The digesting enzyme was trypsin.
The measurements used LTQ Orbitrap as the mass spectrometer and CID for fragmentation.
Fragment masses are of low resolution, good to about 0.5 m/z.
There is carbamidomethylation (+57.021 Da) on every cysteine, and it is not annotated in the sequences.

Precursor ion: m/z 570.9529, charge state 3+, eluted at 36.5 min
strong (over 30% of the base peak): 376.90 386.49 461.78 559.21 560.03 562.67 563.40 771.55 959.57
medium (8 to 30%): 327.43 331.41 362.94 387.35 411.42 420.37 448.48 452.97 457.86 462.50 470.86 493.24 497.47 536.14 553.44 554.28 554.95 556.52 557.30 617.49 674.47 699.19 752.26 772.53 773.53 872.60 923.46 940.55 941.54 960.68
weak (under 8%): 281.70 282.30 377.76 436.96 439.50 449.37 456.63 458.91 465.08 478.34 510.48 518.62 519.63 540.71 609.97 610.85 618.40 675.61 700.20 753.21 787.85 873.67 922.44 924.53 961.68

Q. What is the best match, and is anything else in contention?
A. HAFHCVSTPPVYPAK
Probability correct: 99%

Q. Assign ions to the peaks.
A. 478.34 -> y4; 674.47 -> y6; 771.55 -> y7; 386.49 -> y7++; 872.60 -> y8; 436.96 -> y8++; 959.57 -> y9; 609.97 -> y11++; 452.97 -> y12+++; 493.24 -> b4; 327.43 -> b5++; 376.90 -> b6++; 420.37 -> b7++; 940.55 -> b8; 470.86 -> b8++; 617.49 -> b11++; 699.19 -> b12++; 411.42 -> b7-H2O++; 922.44 -> b8-H2O; 461.78 -> b8-H2O++; 752.26 -> y13++ or b6; 675.61 -> y6 13C; 772.53 -> y7 13C; 941.54 -> b8 13C; 960.68 -> y9 13C

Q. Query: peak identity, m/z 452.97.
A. The ion y12+++ accounts for m/z 452.97: the last 12 residues (HCVSTPPVYPAK), charge 3+.

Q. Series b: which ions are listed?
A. b4, b5, b6, b7, b8, b11 and b12.